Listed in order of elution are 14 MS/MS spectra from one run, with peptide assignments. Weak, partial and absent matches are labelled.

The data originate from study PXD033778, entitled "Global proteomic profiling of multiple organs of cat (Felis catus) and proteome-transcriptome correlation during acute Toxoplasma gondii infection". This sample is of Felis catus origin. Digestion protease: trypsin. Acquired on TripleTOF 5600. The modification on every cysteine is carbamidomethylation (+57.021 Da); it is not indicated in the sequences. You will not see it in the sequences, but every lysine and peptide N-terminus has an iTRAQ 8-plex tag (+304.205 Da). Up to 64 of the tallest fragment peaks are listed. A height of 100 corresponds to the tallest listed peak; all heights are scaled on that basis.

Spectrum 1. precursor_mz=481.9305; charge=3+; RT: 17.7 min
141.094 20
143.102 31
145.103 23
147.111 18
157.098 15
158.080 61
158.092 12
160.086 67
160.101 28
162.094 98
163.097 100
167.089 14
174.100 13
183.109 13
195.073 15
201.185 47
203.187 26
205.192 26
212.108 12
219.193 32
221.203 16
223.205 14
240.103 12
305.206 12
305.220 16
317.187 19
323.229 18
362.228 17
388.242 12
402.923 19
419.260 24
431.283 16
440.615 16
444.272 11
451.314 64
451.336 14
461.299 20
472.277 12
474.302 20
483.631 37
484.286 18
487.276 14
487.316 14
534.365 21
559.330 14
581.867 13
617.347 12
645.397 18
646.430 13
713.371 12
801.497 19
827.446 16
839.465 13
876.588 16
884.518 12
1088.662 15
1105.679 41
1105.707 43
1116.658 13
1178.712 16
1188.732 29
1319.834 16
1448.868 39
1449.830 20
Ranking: not identified
Precursor neutral mass: 1442.770 Da

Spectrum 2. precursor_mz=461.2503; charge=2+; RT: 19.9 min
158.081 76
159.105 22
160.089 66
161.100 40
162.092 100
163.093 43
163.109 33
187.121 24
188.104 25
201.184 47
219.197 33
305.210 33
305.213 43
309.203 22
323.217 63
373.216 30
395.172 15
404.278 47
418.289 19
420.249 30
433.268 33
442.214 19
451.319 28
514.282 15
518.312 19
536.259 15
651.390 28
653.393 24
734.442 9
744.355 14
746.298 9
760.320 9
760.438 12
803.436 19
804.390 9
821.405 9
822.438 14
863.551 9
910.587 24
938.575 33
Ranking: none found
Precursor neutral mass: 920.486 Da

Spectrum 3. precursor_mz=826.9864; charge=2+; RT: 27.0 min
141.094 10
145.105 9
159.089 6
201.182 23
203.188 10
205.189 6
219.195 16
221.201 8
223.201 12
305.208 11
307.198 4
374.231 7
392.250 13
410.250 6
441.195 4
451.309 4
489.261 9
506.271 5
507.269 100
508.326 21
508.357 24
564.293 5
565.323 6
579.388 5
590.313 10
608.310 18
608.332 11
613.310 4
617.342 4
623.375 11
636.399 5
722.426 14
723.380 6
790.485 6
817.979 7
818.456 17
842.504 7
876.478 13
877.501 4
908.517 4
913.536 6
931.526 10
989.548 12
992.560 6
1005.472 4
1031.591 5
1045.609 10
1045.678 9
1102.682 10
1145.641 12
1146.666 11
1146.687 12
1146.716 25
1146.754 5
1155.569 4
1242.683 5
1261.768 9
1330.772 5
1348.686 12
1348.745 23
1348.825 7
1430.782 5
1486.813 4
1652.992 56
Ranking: unassigned
Precursor neutral mass: 1651.958 Da

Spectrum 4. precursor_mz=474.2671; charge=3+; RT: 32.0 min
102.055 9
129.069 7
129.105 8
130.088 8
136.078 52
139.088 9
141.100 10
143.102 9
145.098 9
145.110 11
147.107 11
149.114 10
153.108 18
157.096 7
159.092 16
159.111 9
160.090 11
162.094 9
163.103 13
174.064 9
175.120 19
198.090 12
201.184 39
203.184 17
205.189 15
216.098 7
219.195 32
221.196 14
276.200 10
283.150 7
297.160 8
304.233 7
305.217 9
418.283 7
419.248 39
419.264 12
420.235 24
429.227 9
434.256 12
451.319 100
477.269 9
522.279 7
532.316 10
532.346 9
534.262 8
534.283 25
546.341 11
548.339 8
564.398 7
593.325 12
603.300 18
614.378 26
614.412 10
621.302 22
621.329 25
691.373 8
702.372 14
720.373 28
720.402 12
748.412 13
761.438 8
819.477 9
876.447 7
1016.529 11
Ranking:
1) GSGSDVYK: 0.50
Precursor neutral mass: 1419.779 Da
Fragment annotation: immonium Y 136.078, y1 451.319, b4 593.325, y2 614.378

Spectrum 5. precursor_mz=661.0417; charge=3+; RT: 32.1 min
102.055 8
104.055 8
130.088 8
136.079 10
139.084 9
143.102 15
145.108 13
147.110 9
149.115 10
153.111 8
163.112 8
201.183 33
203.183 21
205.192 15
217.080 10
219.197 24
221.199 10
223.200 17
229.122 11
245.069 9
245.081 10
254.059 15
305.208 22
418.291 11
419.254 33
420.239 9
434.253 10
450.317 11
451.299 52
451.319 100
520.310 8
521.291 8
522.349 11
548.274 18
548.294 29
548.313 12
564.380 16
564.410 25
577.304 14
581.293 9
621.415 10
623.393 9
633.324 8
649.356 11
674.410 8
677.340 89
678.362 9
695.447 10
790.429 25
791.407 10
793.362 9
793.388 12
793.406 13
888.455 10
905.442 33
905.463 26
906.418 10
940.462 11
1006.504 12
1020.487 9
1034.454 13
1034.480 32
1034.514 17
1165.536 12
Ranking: no reliable match
Precursor neutral mass: 1980.103 Da

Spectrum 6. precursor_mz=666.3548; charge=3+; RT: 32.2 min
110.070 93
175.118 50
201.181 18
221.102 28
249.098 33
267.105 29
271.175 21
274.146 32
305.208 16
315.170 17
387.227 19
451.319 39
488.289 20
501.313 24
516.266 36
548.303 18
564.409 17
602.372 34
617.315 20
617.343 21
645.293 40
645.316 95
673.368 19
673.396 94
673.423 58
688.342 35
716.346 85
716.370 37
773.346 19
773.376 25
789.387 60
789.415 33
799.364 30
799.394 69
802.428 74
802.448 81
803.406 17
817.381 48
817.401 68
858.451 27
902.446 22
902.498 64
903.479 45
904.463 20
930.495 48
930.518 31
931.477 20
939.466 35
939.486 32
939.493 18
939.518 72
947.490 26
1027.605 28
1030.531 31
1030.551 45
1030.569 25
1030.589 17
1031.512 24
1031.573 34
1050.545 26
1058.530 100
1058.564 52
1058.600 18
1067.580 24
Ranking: no reliable match
Precursor neutral mass: 1996.043 Da

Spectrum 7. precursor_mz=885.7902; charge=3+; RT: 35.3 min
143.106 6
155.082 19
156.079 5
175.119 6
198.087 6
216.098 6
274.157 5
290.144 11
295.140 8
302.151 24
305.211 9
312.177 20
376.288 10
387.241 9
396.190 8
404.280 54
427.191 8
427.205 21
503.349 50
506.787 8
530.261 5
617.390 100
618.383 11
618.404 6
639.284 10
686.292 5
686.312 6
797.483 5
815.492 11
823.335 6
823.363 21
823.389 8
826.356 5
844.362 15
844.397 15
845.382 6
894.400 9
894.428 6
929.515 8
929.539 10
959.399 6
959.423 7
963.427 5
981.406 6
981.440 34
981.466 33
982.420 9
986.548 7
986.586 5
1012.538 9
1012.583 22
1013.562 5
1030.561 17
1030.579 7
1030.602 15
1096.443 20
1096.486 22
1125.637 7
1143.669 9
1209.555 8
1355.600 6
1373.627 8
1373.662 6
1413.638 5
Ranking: unknown
Precursor neutral mass: 2654.349 Da

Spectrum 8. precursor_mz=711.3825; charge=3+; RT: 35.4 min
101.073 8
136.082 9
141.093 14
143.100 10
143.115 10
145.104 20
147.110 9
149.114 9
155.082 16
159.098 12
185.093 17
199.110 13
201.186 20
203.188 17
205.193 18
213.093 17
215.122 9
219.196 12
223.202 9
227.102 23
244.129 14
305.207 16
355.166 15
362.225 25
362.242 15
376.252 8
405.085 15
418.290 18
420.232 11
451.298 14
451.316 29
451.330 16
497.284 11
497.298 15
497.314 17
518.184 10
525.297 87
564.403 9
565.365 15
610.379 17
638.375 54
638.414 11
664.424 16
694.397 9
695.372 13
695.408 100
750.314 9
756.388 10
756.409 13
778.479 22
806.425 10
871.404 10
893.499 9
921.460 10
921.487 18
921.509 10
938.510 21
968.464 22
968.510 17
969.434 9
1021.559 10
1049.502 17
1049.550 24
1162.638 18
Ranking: no confident match
Precursor neutral mass: 2131.126 Da

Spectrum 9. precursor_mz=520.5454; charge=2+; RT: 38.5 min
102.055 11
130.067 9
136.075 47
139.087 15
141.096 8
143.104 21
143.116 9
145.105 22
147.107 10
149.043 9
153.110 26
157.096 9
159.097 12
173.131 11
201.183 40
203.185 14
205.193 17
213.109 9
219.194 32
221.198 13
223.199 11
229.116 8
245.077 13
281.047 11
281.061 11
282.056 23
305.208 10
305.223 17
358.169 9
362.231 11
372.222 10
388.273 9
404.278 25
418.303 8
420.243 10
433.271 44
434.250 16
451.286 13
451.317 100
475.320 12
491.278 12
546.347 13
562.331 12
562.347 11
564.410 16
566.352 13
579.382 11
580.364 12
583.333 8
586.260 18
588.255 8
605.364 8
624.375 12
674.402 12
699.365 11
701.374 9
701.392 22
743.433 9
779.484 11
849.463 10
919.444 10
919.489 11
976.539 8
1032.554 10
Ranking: unassigned
Precursor neutral mass: 1039.076 Da

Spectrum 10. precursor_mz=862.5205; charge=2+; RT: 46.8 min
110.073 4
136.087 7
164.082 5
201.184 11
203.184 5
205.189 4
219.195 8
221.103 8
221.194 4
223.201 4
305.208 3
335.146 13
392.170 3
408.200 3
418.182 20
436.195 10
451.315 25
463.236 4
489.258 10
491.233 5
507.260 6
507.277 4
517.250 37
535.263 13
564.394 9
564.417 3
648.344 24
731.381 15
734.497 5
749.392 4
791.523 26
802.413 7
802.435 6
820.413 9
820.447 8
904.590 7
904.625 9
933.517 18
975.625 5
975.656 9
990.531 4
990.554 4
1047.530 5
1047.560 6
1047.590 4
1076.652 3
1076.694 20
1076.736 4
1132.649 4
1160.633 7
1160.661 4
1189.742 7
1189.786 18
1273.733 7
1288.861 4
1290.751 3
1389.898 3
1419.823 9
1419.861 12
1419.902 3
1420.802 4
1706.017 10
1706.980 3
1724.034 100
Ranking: no confident match
Precursor neutral mass: 1723.026 Da

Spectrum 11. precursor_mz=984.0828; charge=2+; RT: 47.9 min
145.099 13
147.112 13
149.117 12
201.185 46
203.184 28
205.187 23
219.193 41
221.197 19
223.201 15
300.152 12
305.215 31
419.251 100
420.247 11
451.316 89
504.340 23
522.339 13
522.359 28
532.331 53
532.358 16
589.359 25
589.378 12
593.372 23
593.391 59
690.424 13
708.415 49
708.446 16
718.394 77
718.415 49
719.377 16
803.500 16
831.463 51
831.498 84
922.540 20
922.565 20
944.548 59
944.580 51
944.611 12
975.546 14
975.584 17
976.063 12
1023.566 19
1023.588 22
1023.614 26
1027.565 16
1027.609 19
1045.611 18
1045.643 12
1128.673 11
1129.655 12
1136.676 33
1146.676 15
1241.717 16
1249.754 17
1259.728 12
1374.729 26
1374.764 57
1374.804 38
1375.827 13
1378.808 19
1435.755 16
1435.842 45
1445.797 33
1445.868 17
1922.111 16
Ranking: no peptide assigned
Precursor neutral mass: 1966.151 Da

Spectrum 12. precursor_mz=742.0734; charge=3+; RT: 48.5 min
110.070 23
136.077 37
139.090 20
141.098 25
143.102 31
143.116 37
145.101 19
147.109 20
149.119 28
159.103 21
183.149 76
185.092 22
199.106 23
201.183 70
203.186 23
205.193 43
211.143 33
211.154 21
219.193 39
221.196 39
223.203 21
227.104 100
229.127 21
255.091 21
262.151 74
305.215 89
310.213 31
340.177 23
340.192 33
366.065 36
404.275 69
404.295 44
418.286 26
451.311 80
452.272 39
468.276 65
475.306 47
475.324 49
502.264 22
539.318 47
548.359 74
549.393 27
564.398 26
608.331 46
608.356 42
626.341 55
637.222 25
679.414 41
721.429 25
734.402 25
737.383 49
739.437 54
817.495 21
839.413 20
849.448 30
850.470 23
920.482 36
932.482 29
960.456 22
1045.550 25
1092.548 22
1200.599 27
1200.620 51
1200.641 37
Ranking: no confident match
Precursor neutral mass: 2223.198 Da

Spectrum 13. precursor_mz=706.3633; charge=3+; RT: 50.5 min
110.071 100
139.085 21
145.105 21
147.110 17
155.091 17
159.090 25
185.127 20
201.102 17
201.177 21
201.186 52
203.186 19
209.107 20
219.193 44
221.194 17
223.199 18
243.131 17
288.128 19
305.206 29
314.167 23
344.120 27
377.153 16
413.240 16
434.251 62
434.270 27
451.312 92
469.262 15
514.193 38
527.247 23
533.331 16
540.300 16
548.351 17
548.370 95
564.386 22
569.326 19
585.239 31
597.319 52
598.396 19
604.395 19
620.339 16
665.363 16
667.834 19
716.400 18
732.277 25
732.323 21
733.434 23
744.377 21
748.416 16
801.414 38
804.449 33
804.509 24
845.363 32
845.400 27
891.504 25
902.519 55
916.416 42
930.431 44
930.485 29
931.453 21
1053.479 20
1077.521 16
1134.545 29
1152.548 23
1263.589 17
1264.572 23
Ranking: unidentified
Precursor neutral mass: 2116.068 Da

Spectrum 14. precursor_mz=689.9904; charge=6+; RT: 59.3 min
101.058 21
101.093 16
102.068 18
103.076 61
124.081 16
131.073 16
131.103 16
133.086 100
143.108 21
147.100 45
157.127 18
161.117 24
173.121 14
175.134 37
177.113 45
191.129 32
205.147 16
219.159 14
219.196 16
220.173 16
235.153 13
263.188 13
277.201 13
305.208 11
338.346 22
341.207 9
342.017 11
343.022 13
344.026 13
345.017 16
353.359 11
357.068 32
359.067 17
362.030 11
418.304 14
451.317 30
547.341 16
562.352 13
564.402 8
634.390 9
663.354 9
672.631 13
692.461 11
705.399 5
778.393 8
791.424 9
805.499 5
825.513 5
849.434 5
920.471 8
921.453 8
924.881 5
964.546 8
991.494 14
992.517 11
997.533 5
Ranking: not identified
Precursor neutral mass: 4133.899 Da